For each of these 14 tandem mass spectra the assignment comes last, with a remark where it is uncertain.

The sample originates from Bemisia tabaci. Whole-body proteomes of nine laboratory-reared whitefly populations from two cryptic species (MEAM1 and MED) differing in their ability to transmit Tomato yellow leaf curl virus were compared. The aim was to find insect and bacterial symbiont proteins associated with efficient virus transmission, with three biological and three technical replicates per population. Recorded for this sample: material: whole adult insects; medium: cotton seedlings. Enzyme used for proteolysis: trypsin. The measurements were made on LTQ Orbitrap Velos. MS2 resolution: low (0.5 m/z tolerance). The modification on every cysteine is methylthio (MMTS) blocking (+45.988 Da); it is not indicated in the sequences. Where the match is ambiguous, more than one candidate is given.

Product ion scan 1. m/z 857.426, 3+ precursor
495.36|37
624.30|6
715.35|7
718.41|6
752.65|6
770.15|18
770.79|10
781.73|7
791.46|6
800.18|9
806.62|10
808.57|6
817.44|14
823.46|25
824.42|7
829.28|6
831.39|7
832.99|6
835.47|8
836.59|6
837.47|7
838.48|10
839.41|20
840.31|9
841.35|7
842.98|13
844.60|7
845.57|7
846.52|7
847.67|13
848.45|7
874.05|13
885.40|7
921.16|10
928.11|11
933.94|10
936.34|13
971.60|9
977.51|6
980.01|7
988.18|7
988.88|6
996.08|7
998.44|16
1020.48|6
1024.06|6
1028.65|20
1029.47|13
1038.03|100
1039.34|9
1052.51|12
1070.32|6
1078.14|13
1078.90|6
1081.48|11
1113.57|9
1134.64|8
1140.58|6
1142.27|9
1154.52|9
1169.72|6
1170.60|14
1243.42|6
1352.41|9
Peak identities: 495.36 -> y5, 823.46 -> y8, 936.34 -> y9, 928.11 -> y17++, 977.51 -> y18++, 715.35 -> b6, 1352.41 -> b11, 817.44 -> b14++, 874.05 -> b15++, 1038.03 -> b18++, 824.42 -> y8 M+1
Call: YTSTYVFNNDFPALLNDVPGPPK as its M+1 isotope, probable, 90%
Calculated monoisotopic mass: 2568.2537 Da
Explained intensity: 34%
Backbone bonds with an ion: 6 of 22
Neutral mass: 2569.256 Da (M+1 peak)

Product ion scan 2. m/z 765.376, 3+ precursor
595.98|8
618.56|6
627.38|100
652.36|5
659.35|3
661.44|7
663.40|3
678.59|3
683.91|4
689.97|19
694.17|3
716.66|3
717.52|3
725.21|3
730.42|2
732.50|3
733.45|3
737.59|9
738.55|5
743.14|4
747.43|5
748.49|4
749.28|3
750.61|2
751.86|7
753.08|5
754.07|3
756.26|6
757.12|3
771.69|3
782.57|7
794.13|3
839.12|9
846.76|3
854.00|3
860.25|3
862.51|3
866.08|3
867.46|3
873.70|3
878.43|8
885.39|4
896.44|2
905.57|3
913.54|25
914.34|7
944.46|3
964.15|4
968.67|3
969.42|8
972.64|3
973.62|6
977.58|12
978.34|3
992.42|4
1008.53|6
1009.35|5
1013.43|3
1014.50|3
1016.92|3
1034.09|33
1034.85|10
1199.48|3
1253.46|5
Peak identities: 737.59 -> y6, 839.12 -> y15++, 913.54 -> y16++, 977.58 -> y17++, 1034.09 -> y18++, 689.97 -> y18+++, 730.42 -> b6, 972.64 -> b8, 627.38 -> b11-H2O++
Call: IILQCLNQMPAGEVKTDDMK as its M+1 isotope, secure, 99%
Calculated monoisotopic mass: 2292.0986 Da
Explained intensity: 48%
Backbone bonds with an ion: 7 of 19
Neutral mass: 2293.106 Da (M+1 peak)

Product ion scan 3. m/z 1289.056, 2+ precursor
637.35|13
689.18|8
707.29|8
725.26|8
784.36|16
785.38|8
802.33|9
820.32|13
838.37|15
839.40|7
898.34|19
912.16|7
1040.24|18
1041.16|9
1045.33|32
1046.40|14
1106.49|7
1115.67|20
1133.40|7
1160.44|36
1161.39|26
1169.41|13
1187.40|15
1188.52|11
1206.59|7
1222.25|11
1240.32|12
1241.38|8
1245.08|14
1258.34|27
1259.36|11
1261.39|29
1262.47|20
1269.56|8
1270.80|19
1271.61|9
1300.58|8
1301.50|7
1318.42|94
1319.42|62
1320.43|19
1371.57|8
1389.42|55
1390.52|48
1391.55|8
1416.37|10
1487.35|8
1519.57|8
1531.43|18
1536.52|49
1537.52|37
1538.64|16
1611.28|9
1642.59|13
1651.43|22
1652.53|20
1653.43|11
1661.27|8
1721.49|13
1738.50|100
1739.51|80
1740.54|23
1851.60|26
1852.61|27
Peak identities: 784.36 -> y6, 898.34 -> y7, 1045.33 -> y8, 1160.44 -> y9, 1261.39 -> y10, 1318.42 -> y11, 1389.42 -> y12, 1536.52 -> y13, 1651.43 -> y14, 1738.50 -> y15, 1851.60 -> y16, 1245.08 -> y23++, 1040.24 -> b11, 1187.40 -> b12, 1258.34 -> b13, 1416.37 -> b15, 1531.43 -> b16, 1519.57 -> y13-NH3, 1106.49 -> y20-H2O++, 707.29 -> b8-H2O, 820.32 -> b9-H2O, 1240.32 -> b13-H2O, 785.38 -> y6 M+1, 1041.16 -> b11 M+1, 1046.40 -> y8 M+1, 1161.39 -> y9 M+1, 1188.52 -> b12 M+1, 1241.38 -> b13-H2O M+1, 1259.36 -> b13 M+1, 1262.47 -> y10 M+1, 1319.42 -> y11 M+1, 1390.52 -> y12 M+1, 1537.52 -> y13 M+1, 1652.53 -> y14 M+1, 1739.51 -> y15 M+1, 1852.61 -> y16 M+1
Call: SSGDSSGFISDFAGTDFNFDDFLK as its M+1 isotope, secure, 98%
Calculated monoisotopic mass: 2575.1027 Da
Explained intensity: 76%
Backbone bonds with an ion: 12 of 23
Neutral mass: 2576.097 Da (M+1 peak)

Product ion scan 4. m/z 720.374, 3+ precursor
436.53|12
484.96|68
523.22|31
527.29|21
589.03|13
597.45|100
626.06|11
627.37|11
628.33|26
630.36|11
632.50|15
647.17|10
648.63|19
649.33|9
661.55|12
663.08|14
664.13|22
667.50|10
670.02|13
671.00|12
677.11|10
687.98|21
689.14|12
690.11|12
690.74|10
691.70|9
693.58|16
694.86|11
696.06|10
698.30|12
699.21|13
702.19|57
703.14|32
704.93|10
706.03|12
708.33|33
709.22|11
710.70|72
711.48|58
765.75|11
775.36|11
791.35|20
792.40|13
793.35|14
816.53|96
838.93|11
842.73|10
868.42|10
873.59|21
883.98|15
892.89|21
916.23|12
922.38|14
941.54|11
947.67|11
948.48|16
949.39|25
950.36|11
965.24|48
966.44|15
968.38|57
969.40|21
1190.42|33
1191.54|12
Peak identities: 677.11 -> y6, 968.38 -> y9, 484.96 -> y9++, 597.45 -> y11++, 710.70 -> y13++, 816.53 -> y15++, 873.59 -> y16++, 527.29 -> b5, 965.24 -> b9, 1190.42 -> b11, 966.44 -> b9 M+1, 969.40 -> y9 M+1, 1191.54 -> b11 M+1
Call: AVELNPDPEPQPPPQTSTIK as its M+1 isotope, probable, 85%; something else, outside chance, 15%
Calculated monoisotopic mass: 2157.0954 Da
Explained intensity: 41%
Backbone bonds with an ion: 6 of 19
Neutral mass: 2158.100 Da (M+1 peak)

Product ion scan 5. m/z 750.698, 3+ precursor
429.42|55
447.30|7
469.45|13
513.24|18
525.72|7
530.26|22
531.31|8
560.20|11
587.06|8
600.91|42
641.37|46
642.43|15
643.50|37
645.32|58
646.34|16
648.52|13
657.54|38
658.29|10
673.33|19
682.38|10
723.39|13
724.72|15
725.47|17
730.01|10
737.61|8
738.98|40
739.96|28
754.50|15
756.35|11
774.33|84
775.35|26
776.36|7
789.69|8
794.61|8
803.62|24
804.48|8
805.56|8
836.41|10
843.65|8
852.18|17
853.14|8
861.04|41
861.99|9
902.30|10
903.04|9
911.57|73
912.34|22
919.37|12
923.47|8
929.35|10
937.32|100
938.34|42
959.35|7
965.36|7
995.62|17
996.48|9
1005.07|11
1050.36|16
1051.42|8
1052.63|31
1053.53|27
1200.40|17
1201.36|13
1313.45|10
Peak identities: 530.26 -> y5, 645.32 -> y6, 774.33 -> y7, 937.32 -> y8, 1050.36 -> y9, 525.72 -> y9++, 805.56 -> y14++, 1005.07 -> y18++, 513.24 -> b5, 641.37 -> b6, 754.50 -> b7, 1200.40 -> b11, 600.91 -> b11++, 657.54 -> b12++, 738.98 -> b13++, 803.62 -> b14++, 861.04 -> b15++, 911.57 -> b16++, 995.62 -> b18++, 1052.63 -> b19++, 756.35 -> y7-H2O, 919.37 -> y8-H2O, 648.52 -> b12-H2O++, 730.01 -> b13-H2O++, 531.31 -> y5 M+1, 642.43 -> b6 M+1, 646.34 -> y6 M+1, 775.35 -> y7 M+1, 938.34 -> y8 M+1, 1051.42 -> y9 M+1, 1201.36 -> b11 M+1
Call: IKVGDQIPCAELYEDTPANK, secure, 99%
Calculated monoisotopic mass: 2249.0708 Da
Explained intensity: 66%
Backbone bonds with an ion: 12 of 19
Neutral mass: 2249.072 Da
Cleavage: one end was not made by the enzyme

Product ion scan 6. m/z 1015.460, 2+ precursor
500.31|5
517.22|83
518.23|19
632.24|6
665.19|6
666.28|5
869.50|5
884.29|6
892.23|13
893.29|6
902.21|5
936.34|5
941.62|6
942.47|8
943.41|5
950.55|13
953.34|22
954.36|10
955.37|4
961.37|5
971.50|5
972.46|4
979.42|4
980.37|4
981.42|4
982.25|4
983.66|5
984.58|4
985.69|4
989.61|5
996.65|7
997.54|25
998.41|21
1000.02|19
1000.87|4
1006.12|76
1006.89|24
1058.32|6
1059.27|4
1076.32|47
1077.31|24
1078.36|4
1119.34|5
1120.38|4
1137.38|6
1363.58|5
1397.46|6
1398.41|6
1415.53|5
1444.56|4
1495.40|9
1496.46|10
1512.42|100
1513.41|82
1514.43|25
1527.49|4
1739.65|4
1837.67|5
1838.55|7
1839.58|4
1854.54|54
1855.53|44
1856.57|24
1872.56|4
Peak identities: 517.22 -> y4, 632.24 -> y5, 892.23 -> y7, 979.42 -> y8, 1076.32 -> y9, 869.50 -> y15++, 971.50 -> y17++, 953.34 -> b9, 1137.38 -> b11, 1397.46 -> b13, 1512.42 -> b14, 1739.65 -> b16, 1854.54 -> b17, 961.37 -> y8-H2O, 1058.32 -> y9-H2O, 665.19 -> b7-H2O, 936.34 -> b9-NH3, 1119.34 -> b11-H2O, 1495.40 -> b14-NH3, 1837.67 -> b17-NH3, 1006.12 -> prec-H2O++, 518.23 -> y4 M+1, 893.29 -> y7 M+1, 954.36 -> b9 M+1, 1077.31 -> y9 M+1, 1398.41 -> b13 M+1, 1496.46 -> b14-NH3 M+1, 1513.41 -> b14 M+1, 1838.55 -> b17-NH3 M+1, 1855.53 -> b17 M+1
Call: SGFGGYNNRPSPYDINDR as its M+1 isotope, secure, 99%
Calculated monoisotopic mass: 2027.9086 Da
Explained intensity: 71%
Backbone bonds with an ion: 9 of 17
Neutral mass: 2028.905 Da (M+1 peak)

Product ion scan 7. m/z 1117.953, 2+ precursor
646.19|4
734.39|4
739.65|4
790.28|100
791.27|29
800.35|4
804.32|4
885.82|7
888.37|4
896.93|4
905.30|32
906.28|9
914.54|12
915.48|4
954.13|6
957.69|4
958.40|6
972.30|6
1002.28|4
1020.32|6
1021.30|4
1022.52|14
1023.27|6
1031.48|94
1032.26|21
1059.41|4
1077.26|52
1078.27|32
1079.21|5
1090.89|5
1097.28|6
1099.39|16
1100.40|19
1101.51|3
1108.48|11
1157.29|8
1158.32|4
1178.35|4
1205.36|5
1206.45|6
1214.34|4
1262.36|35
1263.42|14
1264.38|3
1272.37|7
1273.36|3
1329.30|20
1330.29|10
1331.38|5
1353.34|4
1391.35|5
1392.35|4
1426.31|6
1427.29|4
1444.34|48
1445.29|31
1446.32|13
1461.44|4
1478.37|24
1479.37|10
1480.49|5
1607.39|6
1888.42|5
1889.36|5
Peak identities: 646.19 -> y7, 790.28 -> y9, 905.30 -> y10, 1020.32 -> y11, 1077.26 -> y12, 1205.36 -> y13, 1262.36 -> y14, 1391.35 -> y15, 1478.37 -> y16, 739.65 -> y16++, 1607.39 -> y17, 804.32 -> y17++, 885.82 -> y18++, 914.54 -> y19++, 957.69 -> y20++, 1031.48 -> y21++, 972.30 -> b9, 1157.29 -> b11, 1214.34 -> b12, 1329.30 -> b13, 1444.34 -> b14, 1888.42 -> b19, 1002.28 -> y11-H2O, 1461.44 -> y16-NH3, 1022.52 -> y21-H2O++, 954.13 -> b9-H2O, 1426.31 -> b14-H2O, 1108.48 -> prec-H2O++, 791.27 -> y9 M+1, 906.28 -> y10 M+1, 1021.30 -> y11 M+1, 1078.27 -> y12 M+1, 1158.32 -> b11 M+1, 1263.42 -> y14 M+1, 1330.29 -> b13 M+1, 1392.35 -> y15 M+1, 1445.29 -> b14 M+1, 1479.37 -> y16 M+1, 1889.36 -> b19 M+1
Call: GDFSGYESEGKGDDGSGNEGGGR as its M+1 isotope, secure, 99%
Calculated monoisotopic mass: 2232.8792 Da
Explained intensity: 81%
Backbone bonds with an ion: 15 of 22
Neutral mass: 2233.891 Da (M+1 peak)

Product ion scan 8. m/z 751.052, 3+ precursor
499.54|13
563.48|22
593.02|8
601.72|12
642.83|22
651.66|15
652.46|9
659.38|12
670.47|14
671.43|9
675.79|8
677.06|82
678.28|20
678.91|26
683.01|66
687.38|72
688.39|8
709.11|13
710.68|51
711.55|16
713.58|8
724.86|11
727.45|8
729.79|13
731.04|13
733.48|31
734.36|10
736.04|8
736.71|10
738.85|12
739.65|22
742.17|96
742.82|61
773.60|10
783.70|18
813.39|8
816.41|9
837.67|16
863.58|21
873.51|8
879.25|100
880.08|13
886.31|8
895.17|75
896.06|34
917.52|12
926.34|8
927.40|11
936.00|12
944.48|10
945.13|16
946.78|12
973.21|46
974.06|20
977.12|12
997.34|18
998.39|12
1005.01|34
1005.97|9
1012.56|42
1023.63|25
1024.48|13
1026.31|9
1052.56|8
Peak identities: 709.11 -> y12++, 773.60 -> y13++, 837.67 -> y14++, 895.17 -> y15++, 973.21 -> y17++, 1023.63 -> y18++, 683.01 -> y18+++, 997.34 -> b9, 675.79 -> b12++, 1052.56 -> b19++, 687.38 -> b7-H2O, 563.48 -> y10++ or b10++, 944.48 -> y16++ or b17-H2O++, 998.39 -> b9 M+1
Call: GFTGVDQEYQKPESPELVVK as its M+1 isotope, secure, 99%
Calculated monoisotopic mass: 2249.1216 Da
Explained intensity: 28%
Backbone bonds with an ion: 9 of 19
Neutral mass: 2250.134 Da (M+1 peak)

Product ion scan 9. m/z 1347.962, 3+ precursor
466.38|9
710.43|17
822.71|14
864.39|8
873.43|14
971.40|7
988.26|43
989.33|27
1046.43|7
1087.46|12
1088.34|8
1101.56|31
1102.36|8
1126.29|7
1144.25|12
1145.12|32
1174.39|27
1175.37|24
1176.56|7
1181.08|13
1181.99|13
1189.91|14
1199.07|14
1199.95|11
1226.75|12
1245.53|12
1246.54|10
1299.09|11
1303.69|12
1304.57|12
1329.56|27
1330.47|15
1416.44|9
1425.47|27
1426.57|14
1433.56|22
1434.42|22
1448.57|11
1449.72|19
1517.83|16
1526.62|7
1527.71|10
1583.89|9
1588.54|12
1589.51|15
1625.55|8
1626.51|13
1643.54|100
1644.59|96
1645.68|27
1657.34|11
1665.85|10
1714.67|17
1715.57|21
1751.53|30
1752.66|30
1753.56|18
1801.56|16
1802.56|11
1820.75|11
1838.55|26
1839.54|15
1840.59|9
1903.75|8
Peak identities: 710.43 -> y6, 873.43 -> y7, 988.26 -> y8, 1087.46 -> y9, 1174.39 -> y10, 1245.53 -> y11, 1643.54 -> y15, 1714.67 -> y16, 1801.56 -> y17, 1101.56 -> y21++, 1145.12 -> y22++, 1226.75 -> y23++, 1448.57 -> y27++, 1144.25 -> b11, 1425.47 -> b14, 1588.54 -> b15, 1751.53 -> b16, 1838.55 -> b17, 1199.07 -> b23++, 1304.57 -> b25++, 1583.89 -> b31++, 1665.85 -> b32++, 971.40 -> y8-NH3, 1416.44 -> y13-NH3, 1625.55 -> y15-H2O, 1299.09 -> y24-H2O++, 1126.29 -> b11-H2O, 1820.75 -> b17-H2O, 1189.91 -> b23-H2O++, 1517.83 -> b30-H2O++, 1433.56 -> y13 or b28++, 1626.51 -> y15-NH3 or y31-H2O++, 989.33 -> y8 M+1, 1088.34 -> y9 M+1, 1175.37 -> y10 M+1, 1246.54 -> y11 M+1, 1426.57 -> b14 M+1, 1644.59 -> y15 M+1, 1715.57 -> y16 M+1, 1752.66 -> b16 M+1, 1802.56 -> y17 M+1, 1839.54 -> b17 M+1
Call: CESPAVHVTSSPIAYYSPTTTSAPLSTASVDYGTYNQK as its M+2 isotope, probable, 90%
Calculated monoisotopic mass: 4038.8503 Da
Explained intensity: 75%
Backbone bonds with an ion: 15 of 37
Neutral mass: 4040.864 Da (M+2 peak)

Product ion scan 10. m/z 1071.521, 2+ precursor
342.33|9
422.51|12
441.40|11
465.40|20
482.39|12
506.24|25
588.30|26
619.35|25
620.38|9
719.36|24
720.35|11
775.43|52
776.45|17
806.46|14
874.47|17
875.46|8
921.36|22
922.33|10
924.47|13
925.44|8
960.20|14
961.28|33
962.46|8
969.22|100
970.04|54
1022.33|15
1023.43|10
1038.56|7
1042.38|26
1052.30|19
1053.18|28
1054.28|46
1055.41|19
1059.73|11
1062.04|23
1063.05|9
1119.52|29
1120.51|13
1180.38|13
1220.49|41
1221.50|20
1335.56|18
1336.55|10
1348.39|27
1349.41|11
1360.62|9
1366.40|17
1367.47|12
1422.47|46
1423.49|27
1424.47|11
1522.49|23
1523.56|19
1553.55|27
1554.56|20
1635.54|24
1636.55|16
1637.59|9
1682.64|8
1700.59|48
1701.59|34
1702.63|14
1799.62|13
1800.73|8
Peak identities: 506.24 -> y5, 619.35 -> y6, 775.43 -> y8, 874.47 -> y9, 961.28 -> y10, 1119.52 -> y12, 1220.49 -> y13, 1335.56 -> y14, 1422.47 -> y15, 1553.55 -> y16, 1700.59 -> y17, 1799.62 -> y18, 969.22 -> y19++, 588.30 -> b5, 719.36 -> b6, 806.46 -> b7, 921.36 -> b8, 1022.33 -> b9, 1180.38 -> b11, 1366.40 -> b13, 1522.49 -> b15, 1635.54 -> b16, 1682.64 -> y17-H2O, 1348.39 -> b13-H2O, 1062.04 -> prec-H2O++, 620.38 -> y6 M+1, 720.35 -> b6 M+1, 776.45 -> y8 M+1, 875.46 -> y9 M+1, 922.33 -> b8 M+1, 962.46 -> y10 M+1, 1023.43 -> b9 M+1, 1120.51 -> y12 M+1, 1221.50 -> y13 M+1, 1336.55 -> y14 M+1, 1349.41 -> b13-H2O M+1, 1367.47 -> b13 M+1, 1523.56 -> b15 M+1, 1554.56 -> y16 M+1, 1636.55 -> b16 M+1, 1701.59 -> y17 M+1, 1800.73 -> y18 M+1
Call: FGHVFMSDTGTSVGVISGQSK as its M+1 isotope, secure, 99%
Calculated monoisotopic mass: 2140.0259 Da
Explained intensity: 71%
Backbone bonds with an ion: 13 of 20
Neutral mass: 2141.027 Da (M+1 peak)

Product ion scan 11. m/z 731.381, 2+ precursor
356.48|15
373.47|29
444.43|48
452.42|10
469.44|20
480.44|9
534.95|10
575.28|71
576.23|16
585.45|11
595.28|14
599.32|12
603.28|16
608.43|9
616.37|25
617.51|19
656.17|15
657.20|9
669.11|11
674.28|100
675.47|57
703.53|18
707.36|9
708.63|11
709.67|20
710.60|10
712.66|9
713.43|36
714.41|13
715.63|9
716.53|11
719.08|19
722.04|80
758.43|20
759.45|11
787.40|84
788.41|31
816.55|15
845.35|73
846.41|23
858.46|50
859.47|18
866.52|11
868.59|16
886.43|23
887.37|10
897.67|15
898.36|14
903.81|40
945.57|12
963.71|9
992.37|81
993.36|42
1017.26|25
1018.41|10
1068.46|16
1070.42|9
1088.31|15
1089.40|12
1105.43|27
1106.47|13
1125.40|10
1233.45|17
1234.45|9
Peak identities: 575.28 -> y5, 787.40 -> y7, 858.46 -> y8, 1068.46 -> y10, 534.95 -> y10++, 603.28 -> b6, 886.43 -> b9, 1070.42 -> b11-H2O, 674.28 -> b7 or y6, 722.04 -> prec-H2O++, 576.23 -> y5 M+1, 788.41 -> y7 M+1, 859.47 -> y8 M+1, 887.37 -> b9 M+1
Call: YGDGPIALVMAPTR as its M+1 isotope, secure, 98%
Calculated monoisotopic mass: 1459.7493 Da
Explained intensity: 35%
Backbone bonds with an ion: 4 of 13
Neutral mass: 1460.747 Da (M+1 peak)

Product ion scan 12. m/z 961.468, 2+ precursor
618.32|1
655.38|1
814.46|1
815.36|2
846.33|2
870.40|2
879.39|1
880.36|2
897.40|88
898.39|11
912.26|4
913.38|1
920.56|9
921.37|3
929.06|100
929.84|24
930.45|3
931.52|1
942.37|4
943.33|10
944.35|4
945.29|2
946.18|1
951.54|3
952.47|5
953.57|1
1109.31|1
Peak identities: none
Call: not identified
Neutral mass: 1920.921 Da

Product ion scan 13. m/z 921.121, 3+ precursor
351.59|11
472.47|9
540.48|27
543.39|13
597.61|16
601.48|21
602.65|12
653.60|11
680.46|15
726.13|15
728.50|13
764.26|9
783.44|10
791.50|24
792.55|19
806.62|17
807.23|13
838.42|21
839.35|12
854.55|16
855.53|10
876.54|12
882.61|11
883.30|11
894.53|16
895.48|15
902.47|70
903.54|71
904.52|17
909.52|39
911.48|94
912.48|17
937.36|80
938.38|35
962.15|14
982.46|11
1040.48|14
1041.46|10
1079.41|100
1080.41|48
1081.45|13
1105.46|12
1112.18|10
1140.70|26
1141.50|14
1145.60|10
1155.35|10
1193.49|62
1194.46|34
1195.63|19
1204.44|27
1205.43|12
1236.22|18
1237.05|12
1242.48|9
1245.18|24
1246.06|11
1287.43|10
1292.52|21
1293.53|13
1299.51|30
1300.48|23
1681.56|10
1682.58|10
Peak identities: 982.46 -> y9, 1079.41 -> y10, 1193.49 -> y11, 1292.52 -> y12, 728.50 -> y13++, 962.15 -> y18++, 1112.18 -> y21++, 1140.70 -> y22++, 806.62 -> y23+++, 882.61 -> y25+++, 937.36 -> b9, 1105.46 -> b11, 1204.44 -> b12, 653.60 -> b13++, 1681.56 -> b16, 1245.18 -> b24++, 764.26 -> y7-NH3, 903.54 -> y17-H2O++, 1236.22 -> b24-H2O++, 938.38 -> b9 M+1, 1080.41 -> y10 M+1, 1194.46 -> y11 M+1, 1205.43 -> b12 M+1, 1682.58 -> b16 M+1
Call: DLDHGGGWVPAVTYVNPSNTHATVPR as its M+1 isotope, secure, 99%
Calculated monoisotopic mass: 2759.3416 Da
Explained intensity: 48%
Backbone bonds with an ion: 14 of 25
Neutral mass: 2760.341 Da (M+1 peak)

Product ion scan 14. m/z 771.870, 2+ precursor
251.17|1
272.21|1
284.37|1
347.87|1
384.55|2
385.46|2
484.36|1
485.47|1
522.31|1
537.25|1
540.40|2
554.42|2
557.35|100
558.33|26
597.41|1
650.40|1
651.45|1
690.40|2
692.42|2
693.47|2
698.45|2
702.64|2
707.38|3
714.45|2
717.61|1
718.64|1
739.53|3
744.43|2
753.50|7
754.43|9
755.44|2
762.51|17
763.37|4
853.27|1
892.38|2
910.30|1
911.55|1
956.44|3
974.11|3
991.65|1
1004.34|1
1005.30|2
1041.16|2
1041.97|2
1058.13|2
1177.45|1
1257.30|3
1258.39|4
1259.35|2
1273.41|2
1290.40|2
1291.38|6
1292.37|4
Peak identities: 753.50 -> a7
Call: HINTAIMETMDHK as its M+2 isotope, favoured, 80%; something else, outside chance, 20%
Neutral mass: 1541.725 Da (M+2 peak)